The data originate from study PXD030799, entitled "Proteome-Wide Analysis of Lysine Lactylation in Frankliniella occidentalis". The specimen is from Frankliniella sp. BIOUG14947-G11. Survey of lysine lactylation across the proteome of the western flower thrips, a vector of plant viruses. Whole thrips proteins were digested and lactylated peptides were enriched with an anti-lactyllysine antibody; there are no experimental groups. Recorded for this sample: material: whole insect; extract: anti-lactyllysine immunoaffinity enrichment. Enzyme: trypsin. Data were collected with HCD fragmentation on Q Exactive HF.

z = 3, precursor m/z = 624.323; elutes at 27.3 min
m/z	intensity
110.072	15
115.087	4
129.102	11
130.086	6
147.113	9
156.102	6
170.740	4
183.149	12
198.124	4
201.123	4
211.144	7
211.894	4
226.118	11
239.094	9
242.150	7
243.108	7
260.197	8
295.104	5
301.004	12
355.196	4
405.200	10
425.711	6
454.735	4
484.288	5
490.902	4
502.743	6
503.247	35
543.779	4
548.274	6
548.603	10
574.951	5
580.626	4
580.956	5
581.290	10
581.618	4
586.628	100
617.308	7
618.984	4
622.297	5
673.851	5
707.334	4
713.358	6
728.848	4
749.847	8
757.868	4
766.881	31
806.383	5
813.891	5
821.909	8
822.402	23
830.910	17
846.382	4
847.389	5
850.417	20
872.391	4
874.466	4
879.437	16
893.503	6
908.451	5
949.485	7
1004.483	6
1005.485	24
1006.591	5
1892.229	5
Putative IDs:
#1 LPQGEIFHVHNDSHLK | firm
Formula: C84H127N25O24 | Calculated mass: 1869.9486 Da | Matched intensity: 54% | Bonds covered: 12 of 15 | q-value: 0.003 | Observed mass: 1869.947 Da | Order taken from the database: G4-E5, N11-D12, S13-H14
Annotation:
H immonium	110.072
y1-H2O	129.102
y1-NH3	130.086
y1	147.113
a2	183.149
b2	211.144
y2	260.197
y7++	425.711
y4	484.288
y9++	543.779
y15+++	586.628
y10++	617.308
y11++	673.851
y6	713.358
b13-H2O++	728.848
y13++	766.881
b14++	806.383
y14-H2O++	821.909
y14-NH3++	822.402
y14++	830.910
y7	850.417
y15++	879.437
y8	949.485